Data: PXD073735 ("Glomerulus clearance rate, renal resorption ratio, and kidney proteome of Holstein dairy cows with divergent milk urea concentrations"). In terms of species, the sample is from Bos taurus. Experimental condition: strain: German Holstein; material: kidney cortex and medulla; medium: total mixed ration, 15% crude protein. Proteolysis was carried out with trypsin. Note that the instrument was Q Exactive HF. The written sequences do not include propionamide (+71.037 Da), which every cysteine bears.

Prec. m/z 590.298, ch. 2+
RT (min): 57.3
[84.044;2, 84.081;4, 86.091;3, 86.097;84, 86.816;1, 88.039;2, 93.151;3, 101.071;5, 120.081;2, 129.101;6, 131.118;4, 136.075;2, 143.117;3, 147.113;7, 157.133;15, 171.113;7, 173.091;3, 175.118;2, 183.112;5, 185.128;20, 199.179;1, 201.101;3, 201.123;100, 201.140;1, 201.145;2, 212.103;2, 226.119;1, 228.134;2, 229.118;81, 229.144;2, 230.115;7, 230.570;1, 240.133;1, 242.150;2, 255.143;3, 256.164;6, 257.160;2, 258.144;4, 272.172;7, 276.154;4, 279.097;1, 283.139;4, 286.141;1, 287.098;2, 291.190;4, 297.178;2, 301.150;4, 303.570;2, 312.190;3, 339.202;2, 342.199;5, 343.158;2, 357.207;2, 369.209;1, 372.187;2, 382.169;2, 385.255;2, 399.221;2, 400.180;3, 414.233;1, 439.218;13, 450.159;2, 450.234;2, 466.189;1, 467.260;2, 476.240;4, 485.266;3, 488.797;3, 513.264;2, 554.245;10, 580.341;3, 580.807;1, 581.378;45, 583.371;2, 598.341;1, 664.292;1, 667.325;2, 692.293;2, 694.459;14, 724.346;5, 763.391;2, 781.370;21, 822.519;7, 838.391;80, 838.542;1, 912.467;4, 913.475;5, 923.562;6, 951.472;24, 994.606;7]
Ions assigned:
- 147.113: y1
- 276.154: y2
- 439.218: y3
- 554.245: y4
- 667.325: y5
- 724.346: y6
- 781.370: y7
- 838.391: y8
- 951.472: y9
- 476.240: y9^2
- 229.118: b2
- 342.199: b3
- 399.221: b4
- 513.264: b6
- 129.101: y1-18
- 258.144: y2-18
- 88.039: a1
- 201.123: a2
- 143.117: internal LG-28
- 171.113: internal LG
- 228.134: internal LGG
- 279.097: internal DY
- 286.141: internal GID
- 343.158: internal GGID
- 84.044: immonium E-18
- 84.081: immonium K-17
- 86.097: immonium L/I
- 136.075: immonium Y
Leading candidate: DLLGGGIDYEK
Match confidence: 0.99
Modifications: none
Elemental formula: C52H82N12O19
Monoisotopic mass: 1178.5819 Da
Explained intensity: 65%
Bonds covered: 9 of 10
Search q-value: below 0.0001
Source protein: COMM domain-containing protein 4 (COMMD4, Q5E9V6)
Protein's organism: Bos taurus
Precursor neutral mass: 1178.581 Da
Probable co-eluting peptide: ALATQLPVLPR (2+, m/z 589.87): y1 175.118, b2 185.128, b3 256.164, y2 272.172, y3 385.255, b5 485.266, y6 694.459, y7 822.519, y8 923.562